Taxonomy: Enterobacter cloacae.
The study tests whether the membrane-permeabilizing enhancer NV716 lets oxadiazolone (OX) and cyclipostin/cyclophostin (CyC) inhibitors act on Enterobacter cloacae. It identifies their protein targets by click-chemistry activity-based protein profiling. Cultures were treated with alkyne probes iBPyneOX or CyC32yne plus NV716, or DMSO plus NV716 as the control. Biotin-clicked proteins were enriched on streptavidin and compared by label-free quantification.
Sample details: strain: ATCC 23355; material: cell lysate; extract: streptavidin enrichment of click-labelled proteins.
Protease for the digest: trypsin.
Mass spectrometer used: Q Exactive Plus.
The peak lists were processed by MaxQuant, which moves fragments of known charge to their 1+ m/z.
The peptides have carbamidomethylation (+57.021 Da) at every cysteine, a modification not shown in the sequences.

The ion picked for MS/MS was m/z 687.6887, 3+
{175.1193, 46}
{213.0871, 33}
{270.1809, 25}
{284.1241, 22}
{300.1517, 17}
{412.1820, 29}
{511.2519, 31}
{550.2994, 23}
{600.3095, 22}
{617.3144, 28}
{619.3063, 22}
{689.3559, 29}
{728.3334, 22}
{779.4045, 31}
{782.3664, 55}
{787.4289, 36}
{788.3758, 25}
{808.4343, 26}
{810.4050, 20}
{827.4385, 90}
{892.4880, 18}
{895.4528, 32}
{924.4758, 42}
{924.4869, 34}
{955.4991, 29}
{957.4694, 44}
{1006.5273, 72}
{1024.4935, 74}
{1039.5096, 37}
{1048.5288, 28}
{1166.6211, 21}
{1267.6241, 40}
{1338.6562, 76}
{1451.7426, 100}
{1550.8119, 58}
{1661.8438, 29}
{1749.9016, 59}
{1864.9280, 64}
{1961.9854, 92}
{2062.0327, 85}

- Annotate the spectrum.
  y13: 1451.74
y18: 1961.99
y12: 1338.66
y17: 1864.93
y16: 1749.90
y14: 1550.81
y1: 175.12
y8: 924.48
y11: 1267.62
y9: 1039.51
y7: 787.43
int. PD: 213.09
b5: 511.25
y15-17: 1661.84
int. PDAQ: 412.18
y5: 617.31
int. PDA: 284.12

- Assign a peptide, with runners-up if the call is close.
  VPDAQVLADLDHVANWAAR - high, 99%